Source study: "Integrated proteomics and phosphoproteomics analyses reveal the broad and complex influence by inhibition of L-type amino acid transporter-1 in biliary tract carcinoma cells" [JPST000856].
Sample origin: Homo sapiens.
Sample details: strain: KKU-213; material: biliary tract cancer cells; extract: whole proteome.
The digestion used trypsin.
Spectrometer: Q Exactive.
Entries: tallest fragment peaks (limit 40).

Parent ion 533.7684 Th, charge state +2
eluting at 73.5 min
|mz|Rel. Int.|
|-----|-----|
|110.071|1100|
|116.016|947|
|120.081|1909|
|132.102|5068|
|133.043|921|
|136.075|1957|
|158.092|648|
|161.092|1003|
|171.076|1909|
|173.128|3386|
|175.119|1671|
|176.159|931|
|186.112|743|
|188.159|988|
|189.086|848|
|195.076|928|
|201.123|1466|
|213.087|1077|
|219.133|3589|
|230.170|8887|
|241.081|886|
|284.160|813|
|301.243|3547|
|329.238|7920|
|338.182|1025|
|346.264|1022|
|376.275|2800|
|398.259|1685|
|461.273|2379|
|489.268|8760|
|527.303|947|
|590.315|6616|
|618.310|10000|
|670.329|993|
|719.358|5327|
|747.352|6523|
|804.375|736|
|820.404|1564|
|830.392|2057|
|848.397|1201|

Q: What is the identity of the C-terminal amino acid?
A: That is leucine or isoleucine (L/I).

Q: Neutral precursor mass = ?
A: 1065.522 Da. Working: subtract the proton mass 1.00728 from the m/z, then multiply by 2.

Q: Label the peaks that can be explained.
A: 132.10: y1, 219.13: y2, 329.24: b1, 489.27: b2, 618.31: b3, 747.35: b4, 848.40: b5, 201.12: y2-H2O, 830.39: b5-H2O, 301.24: a1, 461.27: a2, 590.32: a3, 719.36: a4, 820.40: a5, 161.09: int(TS-CO), 171.08: int(TS-H2O), 189.09: int(TS), 133.04: imm(C(cam)), 230.17: tag ion

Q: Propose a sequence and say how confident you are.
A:
  [+229.1629]-VC[+57.0215]EETSL, 0.99

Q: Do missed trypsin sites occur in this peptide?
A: No.